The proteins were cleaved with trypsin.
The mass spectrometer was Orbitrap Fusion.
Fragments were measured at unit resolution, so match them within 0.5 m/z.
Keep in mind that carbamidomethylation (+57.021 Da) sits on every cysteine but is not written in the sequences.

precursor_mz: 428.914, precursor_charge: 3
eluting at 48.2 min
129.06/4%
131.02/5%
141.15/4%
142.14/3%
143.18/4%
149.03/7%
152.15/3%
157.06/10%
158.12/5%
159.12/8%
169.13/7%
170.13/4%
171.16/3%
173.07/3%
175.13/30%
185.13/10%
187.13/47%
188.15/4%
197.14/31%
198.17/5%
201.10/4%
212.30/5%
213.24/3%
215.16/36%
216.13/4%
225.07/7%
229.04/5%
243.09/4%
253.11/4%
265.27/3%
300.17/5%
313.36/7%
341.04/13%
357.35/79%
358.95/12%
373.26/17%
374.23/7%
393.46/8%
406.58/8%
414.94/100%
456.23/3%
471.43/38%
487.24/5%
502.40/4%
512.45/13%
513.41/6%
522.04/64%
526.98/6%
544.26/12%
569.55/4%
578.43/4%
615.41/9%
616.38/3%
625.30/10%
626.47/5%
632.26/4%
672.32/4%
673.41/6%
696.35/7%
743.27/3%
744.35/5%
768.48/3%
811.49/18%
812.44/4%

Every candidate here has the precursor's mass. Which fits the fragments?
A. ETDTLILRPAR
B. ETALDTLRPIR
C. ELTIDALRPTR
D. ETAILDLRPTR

(C)

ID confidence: 99%
Marked peaks:
157.06 y1-H2O
175.13 y1
187.13 y3++
215.16 a2
243.09 b2
357.35 y6++
373.26 y3
414.94 y7++
471.43 y8++
522.04 y9++
578.43 y10++
625.30 b6-H2O or y5-NH3
811.49 y7-NH3
812.44 y7-NH3 isotope